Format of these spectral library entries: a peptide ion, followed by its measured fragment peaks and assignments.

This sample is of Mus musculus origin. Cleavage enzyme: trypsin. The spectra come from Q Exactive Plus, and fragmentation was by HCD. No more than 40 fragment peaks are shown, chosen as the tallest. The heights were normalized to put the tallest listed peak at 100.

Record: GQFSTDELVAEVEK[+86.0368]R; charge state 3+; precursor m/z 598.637
102.055	9	immonium E
120.081	16	immonium F
129.066	11	?
152.034	6	?
152.107	7	?
158.092	8	a(2)
169.061	22	b(2)-NH3
170.118	18	?
173.092	8	internal AE-CO
173.481	14	?
175.119	35	y(1)
186.088	36	b(2)
187.144	7	?
201.088	11	internal AE
245.076	8	internal DE
346.128	6	internal TDE
372.226	7	y(2)-NH3
389.251	34	y(2)
433.161	6	internal STDE
500.286	5	y(3)-H2O
518.296	31	y(3)
520.751	35	?
521.252	79	?
546.244	6	?
560.747	9	?
561.245	15	?
569.751	6	?
570.250	13	?
589.274	9	?
589.774	20	?
617.364	43	y(4)
728.401	6	y(5)-H2O
746.407	49	y(5)
765.300	6	b(7)
775.425	8	?
817.444	100	y(6)
871.499	10	?
916.513	32	y(7)
1019.515	6	?
1029.607	7	?
Match confidence: highly likely, 90%